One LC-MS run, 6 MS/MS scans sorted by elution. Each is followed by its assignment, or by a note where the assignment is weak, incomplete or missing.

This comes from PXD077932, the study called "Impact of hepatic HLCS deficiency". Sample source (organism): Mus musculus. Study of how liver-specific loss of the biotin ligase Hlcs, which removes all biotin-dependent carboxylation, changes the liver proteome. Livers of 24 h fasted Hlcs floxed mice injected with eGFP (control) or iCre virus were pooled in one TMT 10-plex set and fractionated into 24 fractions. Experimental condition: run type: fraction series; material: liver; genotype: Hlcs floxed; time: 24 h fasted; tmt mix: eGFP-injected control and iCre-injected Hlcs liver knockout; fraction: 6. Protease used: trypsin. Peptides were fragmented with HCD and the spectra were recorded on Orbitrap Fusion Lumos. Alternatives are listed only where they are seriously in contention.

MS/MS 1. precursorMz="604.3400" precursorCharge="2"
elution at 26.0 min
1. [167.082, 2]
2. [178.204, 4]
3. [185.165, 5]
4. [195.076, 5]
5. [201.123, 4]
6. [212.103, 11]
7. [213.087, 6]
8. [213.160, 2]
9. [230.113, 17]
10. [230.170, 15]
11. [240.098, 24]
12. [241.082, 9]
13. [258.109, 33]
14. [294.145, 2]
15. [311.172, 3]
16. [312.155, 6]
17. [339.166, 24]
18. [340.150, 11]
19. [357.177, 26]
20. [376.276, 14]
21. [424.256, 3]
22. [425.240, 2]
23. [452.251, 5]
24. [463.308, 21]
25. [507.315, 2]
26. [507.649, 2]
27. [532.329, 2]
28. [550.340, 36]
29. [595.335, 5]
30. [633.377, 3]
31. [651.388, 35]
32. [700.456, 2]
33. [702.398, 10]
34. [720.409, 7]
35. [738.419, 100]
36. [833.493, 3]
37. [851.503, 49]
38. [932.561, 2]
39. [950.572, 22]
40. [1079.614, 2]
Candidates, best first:
* QEVISTSSK(+229.16): high
Annotation:
1. [167.082, 2] "?"
2. [178.204, 4] "?"
3. [185.165, 5] "internal-VI-CO"
4. [195.076, 5] "?"
5. [201.123, 4] "internal-IS"
6. [212.103, 11] "?"
7. [213.087, 6] "?"
8. [213.160, 2] "internal-VI"
9. [230.113, 17] "a2"
10. [230.170, 15] "intact tag"
11. [240.098, 24] "b2-H2O"
12. [241.082, 9] "b2-NH3"
13. [258.109, 33] "b2"
14. [294.145, 2] "?"
15. [311.172, 3] "?"
16. [312.155, 6] "?"
17. [339.166, 24] "b3-H2O"
18. [340.150, 11] "b3-NH3"
19. [357.177, 26] "b3"
20. [376.276, 14] "y1"
21. [424.256, 3] "?"
22. [425.240, 2] "?"
23. [452.251, 5] "b4-H2O"
24. [463.308, 21] "y2"
25. [507.315, 2] "?"
26. [507.649, 2] "?"
27. [532.329, 2] "y3-H2O"
28. [550.340, 36] "y3"
29. [595.335, 5] "prec-H2O^2"
30. [633.377, 3] "y4-H2O"
31. [651.388, 35] "y4"
32. [700.456, 2] "?"
33. [702.398, 10] "?"
34. [720.409, 7] "y5-H2O"
35. [738.419, 100] "y5"
36. [833.493, 3] "y6-H2O"
37. [851.503, 49] "y6"
38. [932.561, 2] "y7-H2O"
39. [950.572, 22] "y7"
40. [1079.614, 2] "y8"

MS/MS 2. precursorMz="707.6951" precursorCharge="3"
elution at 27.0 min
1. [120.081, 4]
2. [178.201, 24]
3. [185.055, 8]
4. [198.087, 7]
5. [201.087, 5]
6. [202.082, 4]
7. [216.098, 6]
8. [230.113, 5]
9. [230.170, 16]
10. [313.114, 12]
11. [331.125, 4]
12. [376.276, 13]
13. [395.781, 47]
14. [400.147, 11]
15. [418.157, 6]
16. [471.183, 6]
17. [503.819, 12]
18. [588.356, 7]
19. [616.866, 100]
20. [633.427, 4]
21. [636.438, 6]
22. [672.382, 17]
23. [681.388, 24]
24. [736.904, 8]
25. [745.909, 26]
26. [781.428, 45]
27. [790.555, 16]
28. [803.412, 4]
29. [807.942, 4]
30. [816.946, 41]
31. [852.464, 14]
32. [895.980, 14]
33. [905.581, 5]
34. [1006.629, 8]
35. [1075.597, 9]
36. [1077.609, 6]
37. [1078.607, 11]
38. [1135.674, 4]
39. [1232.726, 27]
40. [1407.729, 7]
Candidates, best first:
* DSQSAAAEEPETDGK(+229.16)K(+229.16): high
Annotation:
1. [120.081, 4] "?"
2. [178.201, 24] "?"
3. [185.055, 8] "b2-H2O"
4. [198.087, 7] "internal-SQ-H2O"
5. [201.087, 5] "internal-AE"
6. [202.082, 4] "?"
7. [216.098, 6] "internal-SQ"
8. [230.113, 5] "internal-SAA"
9. [230.170, 16] "intact tag"
10. [313.114, 12] "b3-H2O"
11. [331.125, 4] "b3"
12. [376.276, 13] "y1"
13. [395.781, 47] "y3^2"
14. [400.147, 11] "b4-H2O"
15. [418.157, 6] "b4"
16. [471.183, 6] "b5-H2O"
17. [503.819, 12] "y5^2"
18. [588.356, 7] "?"
19. [616.866, 100] "y7^2"
20. [633.427, 4] "?"
21. [636.438, 6] "?"
22. [672.382, 17] "y8-H2O^2"
23. [681.388, 24] "y8^2"
24. [736.904, 8] "y9-H2O^2"
25. [745.909, 26] "y9^2"
26. [781.428, 45] "y10^2"
27. [790.555, 16] "y3"
28. [803.412, 4] "?"
29. [807.942, 4] "y11-H2O^2"
30. [816.946, 41] "y11^2"
31. [852.464, 14] "y12^2"
32. [895.980, 14] "y13^2"
33. [905.581, 5] "y4"
34. [1006.629, 8] "y5"
35. [1075.597, 9] "?"
36. [1077.609, 6] "?"
37. [1078.607, 11] "?"
38. [1135.674, 4] "y6"
39. [1232.726, 27] "y7"
40. [1407.729, 7] "?"

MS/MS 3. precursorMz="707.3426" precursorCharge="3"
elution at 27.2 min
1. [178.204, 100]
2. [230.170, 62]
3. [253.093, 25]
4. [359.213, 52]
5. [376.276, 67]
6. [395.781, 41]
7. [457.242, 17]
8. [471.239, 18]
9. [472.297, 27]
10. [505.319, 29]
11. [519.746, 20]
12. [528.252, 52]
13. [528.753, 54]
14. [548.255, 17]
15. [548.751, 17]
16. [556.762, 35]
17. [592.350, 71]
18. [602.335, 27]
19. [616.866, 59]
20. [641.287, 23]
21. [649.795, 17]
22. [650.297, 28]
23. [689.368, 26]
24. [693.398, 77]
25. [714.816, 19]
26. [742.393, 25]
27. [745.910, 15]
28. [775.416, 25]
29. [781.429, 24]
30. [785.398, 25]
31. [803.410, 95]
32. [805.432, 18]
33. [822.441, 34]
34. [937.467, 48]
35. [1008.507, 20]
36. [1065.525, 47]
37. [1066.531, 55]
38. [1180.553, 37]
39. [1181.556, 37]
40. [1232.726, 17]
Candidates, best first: unassigned

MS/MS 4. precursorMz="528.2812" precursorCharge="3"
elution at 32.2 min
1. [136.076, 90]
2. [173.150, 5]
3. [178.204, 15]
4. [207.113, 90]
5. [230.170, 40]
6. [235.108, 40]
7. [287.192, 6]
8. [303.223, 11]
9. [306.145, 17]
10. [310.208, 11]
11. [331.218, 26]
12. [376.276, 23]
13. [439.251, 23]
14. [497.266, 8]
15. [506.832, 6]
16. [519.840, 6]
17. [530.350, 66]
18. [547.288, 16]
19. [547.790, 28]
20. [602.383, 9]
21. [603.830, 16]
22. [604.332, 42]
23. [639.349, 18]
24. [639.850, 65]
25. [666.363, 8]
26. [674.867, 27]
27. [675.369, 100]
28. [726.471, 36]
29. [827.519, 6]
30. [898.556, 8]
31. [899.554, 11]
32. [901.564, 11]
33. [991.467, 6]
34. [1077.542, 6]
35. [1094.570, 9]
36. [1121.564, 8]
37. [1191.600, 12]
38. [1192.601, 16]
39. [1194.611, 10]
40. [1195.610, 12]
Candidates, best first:
* AYAALTDEESRK(+229.16): high
Annotation:
1. [136.076, 90] "imm Y"
2. [173.150, 5] "?"
3. [178.204, 15] "?"
4. [207.113, 90] "a2"
5. [230.170, 40] "intact tag"
6. [235.108, 40] "b2"
7. [287.192, 6] "?"
8. [303.223, 11] "?"
9. [306.145, 17] "b3"
10. [310.208, 11] "y3^2"
11. [331.218, 26] "?"
12. [376.276, 23] "y1"
13. [439.251, 23] "y5^2"
14. [497.266, 8] "?"
15. [506.832, 6] "?"
16. [519.840, 6] "?"
17. [530.350, 66] "?"
18. [547.288, 16] "y7^2"
19. [547.790, 28] "?"
20. [602.383, 9] "y3-NH3"
21. [603.830, 16] "y8^2"
22. [604.332, 42] "?"
23. [639.349, 18] "y9^2"
24. [639.850, 65] "?"
25. [666.363, 8] "?"
26. [674.867, 27] "y10^2"
27. [675.369, 100] "?"
28. [726.471, 36] "?"
29. [827.519, 6] "?"
30. [898.556, 8] "?"
31. [899.554, 11] "?"
32. [901.564, 11] "?"
33. [991.467, 6] "?"
34. [1077.542, 6] "?"
35. [1094.570, 9] "?"
36. [1121.564, 8] "?"
37. [1191.600, 12] "?"
38. [1192.601, 16] "?"
39. [1194.611, 10] "?"
40. [1195.610, 12] "?"

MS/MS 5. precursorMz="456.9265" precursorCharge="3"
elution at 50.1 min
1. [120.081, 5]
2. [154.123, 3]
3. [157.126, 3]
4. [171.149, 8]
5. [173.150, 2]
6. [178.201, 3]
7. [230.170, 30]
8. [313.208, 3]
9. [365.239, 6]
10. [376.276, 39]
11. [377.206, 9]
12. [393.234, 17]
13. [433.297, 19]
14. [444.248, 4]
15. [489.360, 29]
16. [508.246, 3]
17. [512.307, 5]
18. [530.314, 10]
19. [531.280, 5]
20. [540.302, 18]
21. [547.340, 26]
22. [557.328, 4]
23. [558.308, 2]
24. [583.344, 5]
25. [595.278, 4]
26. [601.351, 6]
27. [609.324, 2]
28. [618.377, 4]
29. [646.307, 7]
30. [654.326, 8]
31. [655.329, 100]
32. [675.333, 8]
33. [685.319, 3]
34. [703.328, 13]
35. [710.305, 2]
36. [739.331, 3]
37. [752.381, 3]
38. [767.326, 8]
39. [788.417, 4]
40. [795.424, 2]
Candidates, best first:
* (+229.16)-M(+15.99)MSN(+0.98)GILK(+229.16): fairly high
Annotation:
1. [120.081, 5] "?"
2. [154.123, 3] "?"
3. [157.126, 3] "?"
4. [171.149, 8] "?"
5. [173.150, 2] "?"
6. [178.201, 3] "?"
7. [230.170, 30] "intact tag"
8. [313.208, 3] "?"
9. [365.239, 6] "?"
10. [376.276, 39] "y1"
11. [377.206, 9] "b1"
12. [393.234, 17] "?"
13. [433.297, 19] "?"
14. [444.248, 4] "b2-CH4SO"
15. [489.360, 29] "y2"
16. [508.246, 3] "b2"
17. [512.307, 5] "?"
18. [530.314, 10] "?"
19. [531.280, 5] "b3-CH4SO"
20. [540.302, 18] "?"
21. [547.340, 26] "?"
22. [557.328, 4] "?"
23. [558.308, 2] "?"
24. [583.344, 5] "?"
25. [595.278, 4] "b3"
26. [601.351, 6] "?"
27. [609.324, 2] "?"
28. [618.377, 4] "?"
29. [646.307, 7] "b4-CH4SO"
30. [654.326, 8] "?"
31. [655.329, 100] "?"
32. [675.333, 8] "?"
33. [685.319, 3] "?"
34. [703.328, 13] "b5-CH4SO"
35. [710.305, 2] "b4"
36. [739.331, 3] "a5"
37. [752.381, 3] "?"
38. [767.326, 8] "b5"
39. [788.417, 4] "?"
40. [795.424, 2] "?"

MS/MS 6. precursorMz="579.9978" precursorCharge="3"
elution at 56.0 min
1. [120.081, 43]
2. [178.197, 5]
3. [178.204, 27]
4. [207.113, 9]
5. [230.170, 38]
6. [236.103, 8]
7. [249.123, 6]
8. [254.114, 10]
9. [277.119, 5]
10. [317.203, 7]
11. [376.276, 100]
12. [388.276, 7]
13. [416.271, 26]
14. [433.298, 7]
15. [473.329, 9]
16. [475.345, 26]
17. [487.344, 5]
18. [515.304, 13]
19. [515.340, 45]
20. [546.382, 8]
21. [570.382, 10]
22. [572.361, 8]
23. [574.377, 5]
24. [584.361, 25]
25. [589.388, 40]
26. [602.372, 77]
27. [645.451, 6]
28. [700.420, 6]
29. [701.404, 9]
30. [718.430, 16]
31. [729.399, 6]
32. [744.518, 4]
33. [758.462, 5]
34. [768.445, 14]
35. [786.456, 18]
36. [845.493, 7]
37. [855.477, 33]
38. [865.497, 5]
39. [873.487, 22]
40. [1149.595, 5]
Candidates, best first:
* (+229.16)-SVVSPSSFENVK(+229.16): high
Annotation:
1. [120.081, 43] "imm F"
2. [178.197, 5] "?"
3. [178.204, 27] "?"
4. [207.113, 9] "?"
5. [230.170, 38] "intact tag"
6. [236.103, 8] "?"
7. [249.123, 6] "internal-FE-CO"
8. [254.114, 10] "?"
9. [277.119, 5] "internal-FE"
10. [317.203, 7] "b1"
11. [376.276, 100] "y1"
12. [388.276, 7] "a2"
13. [416.271, 26] "b2"
14. [433.298, 7] "?"
15. [473.329, 9] "?"
16. [475.345, 26] "y2"
17. [487.344, 5] "a3"
18. [515.304, 13] "?"
19. [515.340, 45] "b3"
20. [546.382, 8] "?"
21. [570.382, 10] "?"
22. [572.361, 8] "y3-NH3"
23. [574.377, 5] "a4"
24. [584.361, 25] "b4-H2O"
25. [589.388, 40] "y3"
26. [602.372, 77] "b4"
27. [645.451, 6] "?"
28. [700.420, 6] "y4-H2O"
29. [701.404, 9] "y4-NH3"
30. [718.430, 16] "y4"
31. [729.399, 6] "?"
32. [744.518, 4] "?"
33. [758.462, 5] "a6"
34. [768.445, 14] "b6-H2O"
35. [786.456, 18] "b6"
36. [845.493, 7] "a7"
37. [855.477, 33] "b7-H2O"
38. [865.497, 5] "y5"
39. [873.487, 22] "b7"
40. [1149.595, 5] "b9"